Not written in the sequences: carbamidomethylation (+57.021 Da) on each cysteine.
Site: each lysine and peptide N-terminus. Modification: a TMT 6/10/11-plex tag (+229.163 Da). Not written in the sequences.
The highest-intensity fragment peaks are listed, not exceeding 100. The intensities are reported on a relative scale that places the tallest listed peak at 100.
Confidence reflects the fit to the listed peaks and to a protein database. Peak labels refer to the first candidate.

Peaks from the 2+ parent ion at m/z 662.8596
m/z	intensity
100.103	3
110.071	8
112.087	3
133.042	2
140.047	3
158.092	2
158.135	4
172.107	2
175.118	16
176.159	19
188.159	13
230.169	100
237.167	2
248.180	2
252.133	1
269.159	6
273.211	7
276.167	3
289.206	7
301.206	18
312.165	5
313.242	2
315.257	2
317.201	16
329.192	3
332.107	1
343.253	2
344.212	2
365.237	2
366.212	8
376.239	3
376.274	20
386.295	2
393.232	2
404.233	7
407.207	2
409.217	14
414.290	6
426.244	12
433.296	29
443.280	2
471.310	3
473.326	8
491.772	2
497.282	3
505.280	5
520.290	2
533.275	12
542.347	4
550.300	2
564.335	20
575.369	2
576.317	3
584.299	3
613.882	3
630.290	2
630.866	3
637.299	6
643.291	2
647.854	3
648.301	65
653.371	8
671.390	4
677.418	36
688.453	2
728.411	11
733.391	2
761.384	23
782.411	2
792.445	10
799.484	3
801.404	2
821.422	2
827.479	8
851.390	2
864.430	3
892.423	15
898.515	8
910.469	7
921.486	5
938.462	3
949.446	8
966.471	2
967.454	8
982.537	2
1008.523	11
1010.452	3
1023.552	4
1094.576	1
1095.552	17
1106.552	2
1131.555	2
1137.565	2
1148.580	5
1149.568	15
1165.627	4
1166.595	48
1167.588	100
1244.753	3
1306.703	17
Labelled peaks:
- 230.169: cleaved tag
- 289.206: a1
- 317.201: b1
- 332.107: internal SED
- 376.239: a2
- 376.274: y1
- 404.233: b2
- 433.296: y2
- 505.280: a3
- 533.275: b3
- 564.335: y3
- 630.290: b4-18
- 648.301: b4
- 677.418: y4
- 733.391: a5
- 761.384: b5
- 792.445: y5
- 864.430: a6
- 892.423: b6
- 921.486: y6
- 949.446: b7
- 1008.523: y7
Candidate: SSEDLMGK - 99%
Elemental formula: C50[13C]8H99N11[15N]2O19S | Calculated mass: 1323.7110 Da | Error: -4.8 ppm | Bond coverage: 7 of 7 | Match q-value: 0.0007 | Protein match: G-protein coupled receptors family 1 profile domain-containing protein (NEMVEDRAFT_v1g222206, A7T4G9) | Residues: 333-340 | Observed mass: 1323.705 Da

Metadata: The biological source of the sample is Nematostella vectensis. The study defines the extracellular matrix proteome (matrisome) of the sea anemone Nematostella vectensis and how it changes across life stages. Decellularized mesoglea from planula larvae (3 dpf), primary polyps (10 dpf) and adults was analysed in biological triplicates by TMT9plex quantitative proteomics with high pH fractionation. Sample details: material: decellularized mesoglea (extracellular matrix). Protease used: trypsin. Acquisition was done on Q Exactive.